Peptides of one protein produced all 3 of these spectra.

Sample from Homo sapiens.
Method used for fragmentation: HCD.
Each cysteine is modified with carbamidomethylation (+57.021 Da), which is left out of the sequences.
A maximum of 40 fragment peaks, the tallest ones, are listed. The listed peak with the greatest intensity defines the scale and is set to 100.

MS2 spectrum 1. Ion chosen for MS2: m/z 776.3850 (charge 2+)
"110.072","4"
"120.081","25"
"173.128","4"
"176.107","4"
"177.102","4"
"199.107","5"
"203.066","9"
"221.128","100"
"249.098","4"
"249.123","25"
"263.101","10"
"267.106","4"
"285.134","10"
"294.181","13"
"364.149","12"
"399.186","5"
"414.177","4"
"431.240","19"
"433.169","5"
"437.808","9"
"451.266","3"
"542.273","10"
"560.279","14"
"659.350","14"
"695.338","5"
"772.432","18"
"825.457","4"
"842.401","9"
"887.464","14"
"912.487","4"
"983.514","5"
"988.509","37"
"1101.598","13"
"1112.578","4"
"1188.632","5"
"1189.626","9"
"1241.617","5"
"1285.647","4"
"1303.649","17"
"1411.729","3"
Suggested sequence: TFDSLTDLVEHFK (confident)
Explained peaks:
* 110.07 = immonium H
* 120.08 = immonium F
* 203.07 = DS internal
* 221.13 = a_2
* 249.10 = EH-H2O internal
* 249.12 = b_2
* 263.10 = FD internal
* 267.11 = EH internal
* 285.13 = HF internal
* 294.18 = y_2
* 364.15 = b_3
* 414.18 = EHF internal
* 431.24 = y_3
* 433.17 = b_4-H2O
* 542.27 = y_4-H2O
* 560.28 = y_4
* 659.35 = y_5
* 772.43 = y_6
* 887.46 = y_7
* 988.51 = y_8
* 1101.60 = y_9
* 1188.63 = y_10
* 1285.65 = y_11-H2O
* 1303.65 = y_11

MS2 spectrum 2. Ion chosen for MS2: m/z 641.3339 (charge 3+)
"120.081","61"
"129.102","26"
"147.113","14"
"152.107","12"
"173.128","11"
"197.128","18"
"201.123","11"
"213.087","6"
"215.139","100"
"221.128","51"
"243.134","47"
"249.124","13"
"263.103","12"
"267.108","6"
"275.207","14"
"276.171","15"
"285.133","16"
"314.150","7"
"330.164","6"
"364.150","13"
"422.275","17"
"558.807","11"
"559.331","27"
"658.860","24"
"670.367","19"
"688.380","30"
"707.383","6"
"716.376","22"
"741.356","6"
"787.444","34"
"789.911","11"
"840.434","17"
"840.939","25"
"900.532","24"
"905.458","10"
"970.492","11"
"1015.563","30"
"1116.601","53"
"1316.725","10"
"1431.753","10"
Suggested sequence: LETFDSLTDLVEHFKK (confident)
Explained peaks:
* 120.08 = immonium F
* 129.10 = y_1-H2O
* 147.11 = y_1
* 173.13 = SL-CO internal
* 201.12 = SL internal
* 215.14 = a_2
* 221.13 = TF-CO internal
* 243.13 = b_2
* 249.12 = TF internal
* 263.10 = FD internal
* 267.11 = EH internal
* 275.21 = y_2
* 276.17 = FK internal
* 285.13 = HF internal
* 330.16 = LTD internal
* 364.15 = TFD internal
* 422.28 = y_3
* 558.81 = y_9(2+)
* 559.33 = y_4
* 658.86 = y_11(2+)
* 670.37 = y_5-H2O
* 688.38 = y_5
* 707.38 = y_12-H2O(2+)
* 716.38 = y_12(2+)
* 787.44 = y_6
* 789.91 = y_13(2+)
* 840.43 = y_14(2+)
* 840.94 = y_14(2+) isotope
* 900.53 = y_7
* 1015.56 = y_8
* 1116.60 = y_9
* 1316.73 = y_11
* 1431.75 = y_12

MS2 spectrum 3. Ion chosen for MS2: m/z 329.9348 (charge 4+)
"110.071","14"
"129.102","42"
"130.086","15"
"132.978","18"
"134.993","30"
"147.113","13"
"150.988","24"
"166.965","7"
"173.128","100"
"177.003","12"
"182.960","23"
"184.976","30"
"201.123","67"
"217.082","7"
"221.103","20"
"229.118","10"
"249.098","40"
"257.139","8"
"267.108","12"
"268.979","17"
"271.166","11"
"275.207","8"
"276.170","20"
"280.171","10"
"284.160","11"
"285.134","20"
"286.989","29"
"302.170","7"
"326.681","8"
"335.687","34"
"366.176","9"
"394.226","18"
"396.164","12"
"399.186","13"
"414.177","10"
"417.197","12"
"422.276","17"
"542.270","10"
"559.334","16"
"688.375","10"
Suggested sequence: SLTDLVEHFKK (confident)
Explained peaks:
* 110.07 = immonium H
* 129.10 = y_1-H2O
* 130.09 = y_1-NH3
* 147.11 = y_1
* 173.13 = a_2
* 201.12 = b_2
* 217.08 = TD internal
* 229.12 = DL internal
* 249.10 = EH-H2O internal
* 257.14 = HF-CO internal
* 267.11 = EH internal
* 275.21 = y_2
* 276.17 = FK internal
* 280.17 = y_4(2+)
* 284.16 = b_3-H2O
* 285.13 = HF internal
* 302.17 = b_3
* 335.69 = y_5-H2O(2+)
* 366.18 = VEH internal
* 394.23 = y_6(2+)
* 396.16 = EHF-H2O internal
* 399.19 = b_4-H2O
* 414.18 = EHF internal
* 417.20 = b_4
* 422.28 = y_3
* 542.27 = EHFK internal
* 559.33 = y_4
* 688.38 = y_5

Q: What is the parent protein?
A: Tyrosine-protein phosphatase non-receptor type 6 (PTPN6, P29350).

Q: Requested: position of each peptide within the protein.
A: LETFDSLTDLVEHFKK (181-196), TFDSLTDLVEHFK (183-195), SLTDLVEHFKK (186-196).

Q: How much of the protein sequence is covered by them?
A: The peptides cover 16 of the 595 residues, i.e. 3%.